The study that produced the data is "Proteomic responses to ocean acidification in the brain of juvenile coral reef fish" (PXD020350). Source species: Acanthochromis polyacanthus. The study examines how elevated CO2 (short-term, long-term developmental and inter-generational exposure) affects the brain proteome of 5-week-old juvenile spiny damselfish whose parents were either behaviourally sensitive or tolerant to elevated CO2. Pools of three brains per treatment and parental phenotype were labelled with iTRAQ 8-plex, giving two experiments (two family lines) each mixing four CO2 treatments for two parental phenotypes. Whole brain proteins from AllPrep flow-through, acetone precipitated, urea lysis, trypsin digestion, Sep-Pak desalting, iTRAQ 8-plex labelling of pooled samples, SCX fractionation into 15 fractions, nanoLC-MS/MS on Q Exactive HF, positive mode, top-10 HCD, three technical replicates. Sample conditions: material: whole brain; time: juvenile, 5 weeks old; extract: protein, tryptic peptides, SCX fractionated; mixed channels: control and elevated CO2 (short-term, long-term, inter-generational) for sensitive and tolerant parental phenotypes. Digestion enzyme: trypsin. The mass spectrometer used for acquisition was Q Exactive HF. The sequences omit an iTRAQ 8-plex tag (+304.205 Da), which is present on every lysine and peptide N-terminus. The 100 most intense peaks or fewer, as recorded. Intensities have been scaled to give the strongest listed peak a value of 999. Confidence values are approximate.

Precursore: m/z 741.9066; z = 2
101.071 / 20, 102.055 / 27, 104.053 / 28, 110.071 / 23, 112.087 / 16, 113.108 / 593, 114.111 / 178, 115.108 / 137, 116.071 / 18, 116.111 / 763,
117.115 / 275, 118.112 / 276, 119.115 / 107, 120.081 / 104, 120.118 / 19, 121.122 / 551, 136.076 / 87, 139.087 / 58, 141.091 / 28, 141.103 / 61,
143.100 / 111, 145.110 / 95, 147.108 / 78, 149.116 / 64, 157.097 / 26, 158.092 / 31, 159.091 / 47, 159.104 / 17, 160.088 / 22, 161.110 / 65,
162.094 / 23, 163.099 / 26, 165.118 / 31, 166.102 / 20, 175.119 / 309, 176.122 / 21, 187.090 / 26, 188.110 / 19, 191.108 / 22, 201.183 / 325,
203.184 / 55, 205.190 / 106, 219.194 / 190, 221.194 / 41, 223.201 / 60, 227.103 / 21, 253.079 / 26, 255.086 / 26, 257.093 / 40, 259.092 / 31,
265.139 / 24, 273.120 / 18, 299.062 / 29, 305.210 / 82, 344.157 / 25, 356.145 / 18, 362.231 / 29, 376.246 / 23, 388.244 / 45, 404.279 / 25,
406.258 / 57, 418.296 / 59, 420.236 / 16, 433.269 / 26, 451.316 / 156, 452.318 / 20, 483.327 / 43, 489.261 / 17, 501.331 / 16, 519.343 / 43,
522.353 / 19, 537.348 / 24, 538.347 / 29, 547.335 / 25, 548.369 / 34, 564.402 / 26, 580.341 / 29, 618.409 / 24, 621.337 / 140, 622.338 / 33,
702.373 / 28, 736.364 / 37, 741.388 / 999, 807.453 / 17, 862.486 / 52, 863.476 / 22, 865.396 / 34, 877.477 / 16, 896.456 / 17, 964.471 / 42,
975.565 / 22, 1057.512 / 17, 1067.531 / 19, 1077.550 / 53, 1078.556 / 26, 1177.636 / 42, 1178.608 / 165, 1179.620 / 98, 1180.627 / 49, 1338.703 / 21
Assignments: 102.055 [immonium E], 112.087 [immonium R-NH3], 113.108 [reporter], 114.111 [reporter], 115.108 [reporter], 116.111 [reporter], 117.115 [reporter], 118.112 [reporter], 119.115 [reporter], 120.118 [reporter], 121.122 [reporter], 158.092 [y1-NH3], 175.119 [y1], 176.122 [y1 M+1], 273.120 [y2-NH3], 305.210 [tag ion], 344.157 [y3-NH3], 406.258 [b1], 501.331 [b2-H2O], 519.343 [b2], 618.409 [b3], 621.337 [y5], 622.338 [y5 M+1], 736.364 [y6], 862.486 [b5], 865.396 [y7], 964.471 [y8], 975.565 [b6], 1077.550 [y9], 1078.556 [y9 M+1]
ID: TLVEDLFADR
Probability correct: 99%
Runners-up: none close
PTMs: only the fixed ones; Elemental formula: C59[13C]7H107N16[15N]O21; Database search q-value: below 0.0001; Protein: U5 small nuclear ribonucleoprotein 200 kDa helicase (A0A3Q1FMF9); Taxon: Acanthochromis polyacanthus; Stretches of unproven order: F7-D9